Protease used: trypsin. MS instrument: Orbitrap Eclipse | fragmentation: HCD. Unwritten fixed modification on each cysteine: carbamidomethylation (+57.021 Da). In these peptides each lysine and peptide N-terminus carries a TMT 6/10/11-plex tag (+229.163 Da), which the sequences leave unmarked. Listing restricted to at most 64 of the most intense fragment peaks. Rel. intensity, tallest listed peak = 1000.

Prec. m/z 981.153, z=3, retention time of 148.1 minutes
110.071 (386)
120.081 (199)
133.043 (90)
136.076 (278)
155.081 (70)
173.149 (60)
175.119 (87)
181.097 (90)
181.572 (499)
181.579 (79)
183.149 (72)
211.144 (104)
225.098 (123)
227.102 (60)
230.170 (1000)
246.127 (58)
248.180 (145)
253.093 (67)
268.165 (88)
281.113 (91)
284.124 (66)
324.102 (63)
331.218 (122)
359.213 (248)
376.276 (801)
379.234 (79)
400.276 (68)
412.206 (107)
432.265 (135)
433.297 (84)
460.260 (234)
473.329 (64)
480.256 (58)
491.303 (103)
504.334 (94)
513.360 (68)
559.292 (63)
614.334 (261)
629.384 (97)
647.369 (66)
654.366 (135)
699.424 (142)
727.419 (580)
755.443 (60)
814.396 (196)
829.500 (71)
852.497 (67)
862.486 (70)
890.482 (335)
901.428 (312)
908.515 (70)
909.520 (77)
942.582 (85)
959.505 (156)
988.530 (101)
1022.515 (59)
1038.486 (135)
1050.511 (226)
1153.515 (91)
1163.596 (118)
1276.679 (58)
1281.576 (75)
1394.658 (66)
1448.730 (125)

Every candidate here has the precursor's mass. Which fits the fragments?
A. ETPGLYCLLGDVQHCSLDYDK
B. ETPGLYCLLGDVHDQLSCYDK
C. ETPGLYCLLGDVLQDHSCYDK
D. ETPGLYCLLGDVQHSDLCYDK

C, peptide ETPGLYCLLGDVLQDHSCYDK.

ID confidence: 99%
Ions assigned: 376.276 [y1 +K]; 491.303 [y2 +D]; 654.366 [y3 +Y]; 814.396 [y4 +C]; 901.428 [y5 +S]; 1038.486 [y6 +H]; 1153.515 [y7 +D]; 1281.576 [y8 +Q]; 1394.658 [y9 +L]; 359.213 [b1 +E]; 460.260 [b2 +T]; 614.334 [b4 +PG]; 727.419 [b5 +L]; 890.482 [b6 +Y]; 1050.511 [b7 +C]; 1163.596 [b8 +L]; 1276.679 [b9 +L]; 1448.730 [b11 +GD]; 331.218 [a1]; 432.265 [a2]; 699.424 [a5]; 862.486 [a6]; 1022.515 [a7]; 155.081 [internal PG]; 225.098 [internal HS]; 253.093 [internal DH]; 268.165 [internal PGL]; 324.102 [internal YC]; 110.071 [immonium H]; 133.043 [immonium C(cam)]; 136.076 [immonium Y]; 230.170 [whole tag]